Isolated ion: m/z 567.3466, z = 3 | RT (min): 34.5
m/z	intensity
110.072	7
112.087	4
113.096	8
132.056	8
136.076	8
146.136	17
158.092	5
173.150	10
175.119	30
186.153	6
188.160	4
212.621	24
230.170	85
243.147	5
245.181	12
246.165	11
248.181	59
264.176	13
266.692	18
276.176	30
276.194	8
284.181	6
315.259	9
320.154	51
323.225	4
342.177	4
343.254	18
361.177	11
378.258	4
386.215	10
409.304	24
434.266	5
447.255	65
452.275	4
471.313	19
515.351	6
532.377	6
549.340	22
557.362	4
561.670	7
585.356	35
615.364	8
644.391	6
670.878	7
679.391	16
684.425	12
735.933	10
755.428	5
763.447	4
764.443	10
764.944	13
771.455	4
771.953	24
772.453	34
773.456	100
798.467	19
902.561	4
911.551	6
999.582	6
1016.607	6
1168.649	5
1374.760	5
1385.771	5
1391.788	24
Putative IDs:
1. [+229.1629]-LQNVNLQEK[+229.1629]R (99%)
Modified residues: a TMT 6/10/11-plex tag on the N-terminus and a TMT 6/10/11-plex tag on K9
Formula: C68[13C]8H132N20[15N]2O21
Monoisotopic mass: 1699.0146 Da
Precursor error: +2.0 ppm
Matched intensity: 40%
Backbone bonds with an ion: 8 of 9
Protein's organism: Synechococcus elongatus
Explained peaks:
m/z 112.09: Imm-R-17
m/z 158.09: y1-17
m/z 175.12: y1
m/z 230.17: whole tag
m/z 266.69: y2(2+)
m/z 315.26: a1
m/z 342.18: QNV internal
m/z 343.25: b1
m/z 471.31: b2
m/z 515.35: y2-17
m/z 532.38: y2
m/z 549.34: y7-18(2+)
m/z 557.36: a3
m/z 561.67: p-17(3+)
m/z 585.36: b3
m/z 615.36: y8(2+)
m/z 644.39: y3-17
m/z 670.88: y9-17(2+)
m/z 679.39: y9(2+)
m/z 684.43: b4
m/z 772.45: y4-17
m/z 798.47: b5
m/z 902.56: y5
m/z 911.55: b6
m/z 999.58: y6-17
m/z 1016.61: y6
m/z 1168.65: b8

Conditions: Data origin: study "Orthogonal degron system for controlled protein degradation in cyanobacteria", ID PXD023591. Source species: Synechococcus elongatus PCC 7942 = FACHB-805. The study installs and optimizes an orthogonal degron system for inducible, controlled protein degradation in the cyanobacterium Synechococcus elongatus PCC 7942. Proteome-wide effects were assessed by TMT-labelled quantitative proteomics comparing uninduced cultures with cultures induced for 2 h and 4 h, three replicates each, all multiplexed in one run. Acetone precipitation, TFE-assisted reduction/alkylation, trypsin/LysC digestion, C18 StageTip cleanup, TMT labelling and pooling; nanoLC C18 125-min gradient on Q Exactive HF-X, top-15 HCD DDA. The protease used was trypsin.